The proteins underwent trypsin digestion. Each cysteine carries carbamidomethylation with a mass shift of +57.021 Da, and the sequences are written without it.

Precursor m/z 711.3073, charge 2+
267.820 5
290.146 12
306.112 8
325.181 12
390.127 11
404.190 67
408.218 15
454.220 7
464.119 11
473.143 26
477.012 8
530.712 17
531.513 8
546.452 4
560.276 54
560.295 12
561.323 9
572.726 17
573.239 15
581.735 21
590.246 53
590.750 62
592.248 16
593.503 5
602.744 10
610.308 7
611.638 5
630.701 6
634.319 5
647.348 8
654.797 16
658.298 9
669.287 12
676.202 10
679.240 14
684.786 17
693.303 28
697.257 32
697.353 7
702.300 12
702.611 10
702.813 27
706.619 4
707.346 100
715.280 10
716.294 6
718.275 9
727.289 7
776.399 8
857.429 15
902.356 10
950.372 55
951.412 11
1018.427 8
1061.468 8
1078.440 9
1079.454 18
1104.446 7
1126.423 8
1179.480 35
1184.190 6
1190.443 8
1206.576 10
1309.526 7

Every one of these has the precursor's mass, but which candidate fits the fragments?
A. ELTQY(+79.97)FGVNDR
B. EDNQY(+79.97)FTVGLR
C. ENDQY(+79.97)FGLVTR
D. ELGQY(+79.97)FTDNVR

Result: A, ELTQY(+79.97)FGVNDR. The b and y ion matches total 10 for A, 0 for B, 0 for C and 2 for D.

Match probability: 99%
Peaks accounted for:
y2+ +DR	290.146
y3+ +N	404.190
y5+ +GV	560.276
y6+ +F	707.346
y7+ +Y(+79.97)	950.372
y8+ +Q	1078.440
y9+ +T	1179.480
y9++	590.246
b5+	715.280
b8+ +FGV	1018.427
y8-H2O++	530.712
y9-NH3++	581.735
b5-H2O+	697.257
precursor-H2O++	702.300
int(TQY(+79.97))	473.143
y9++ isotope	590.750